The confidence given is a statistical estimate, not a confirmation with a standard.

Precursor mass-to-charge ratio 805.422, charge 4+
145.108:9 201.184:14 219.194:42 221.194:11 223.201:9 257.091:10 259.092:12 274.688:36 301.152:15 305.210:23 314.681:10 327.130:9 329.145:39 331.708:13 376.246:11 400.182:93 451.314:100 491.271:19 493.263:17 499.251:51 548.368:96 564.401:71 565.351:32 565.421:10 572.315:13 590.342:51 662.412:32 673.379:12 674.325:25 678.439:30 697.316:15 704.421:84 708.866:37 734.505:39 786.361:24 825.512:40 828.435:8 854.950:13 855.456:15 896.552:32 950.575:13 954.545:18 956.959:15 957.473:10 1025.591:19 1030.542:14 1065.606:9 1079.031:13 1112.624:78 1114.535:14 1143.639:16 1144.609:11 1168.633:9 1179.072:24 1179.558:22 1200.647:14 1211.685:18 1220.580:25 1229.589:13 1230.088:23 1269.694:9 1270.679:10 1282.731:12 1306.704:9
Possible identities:
1) [+304.2054]-ADVPQSTIDNAFPHDPFAETVNPK[+304.2054] - very high, 99%
Calculated mass: 3217.6505 Da
Share of listed intensity explained: 32%
Organism: Phaeodactylum tricornutum
Peak identities: {"y1": 451.31, "y2": 548.37, "y2(2+)": 274.69, "y3": 662.41, "y3(2+)": 331.71, "y9": 1306.70, "y12(2+)": 828.44, "b1": 376.25, "b2": 491.27, "b3": 590.34, "b15(2+)": 956.96, "b17(2+)": 1079.03, "b18(2+)": 1114.54, "b19(2+)": 1179.07, "b20(2+)": 1229.59, "b20-H2O(2+)": 1220.58, "whole tag": 305.21, "b20(2+)+i": 1230.09}

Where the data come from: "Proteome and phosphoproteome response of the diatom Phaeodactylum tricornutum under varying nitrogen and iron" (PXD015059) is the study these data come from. The sample was prepared from Phaeodactylum tricornutum. The sample: material: cells. Proteins were subjected to digestion with trypsin. The instrument used was LTQ Orbitrap Velos.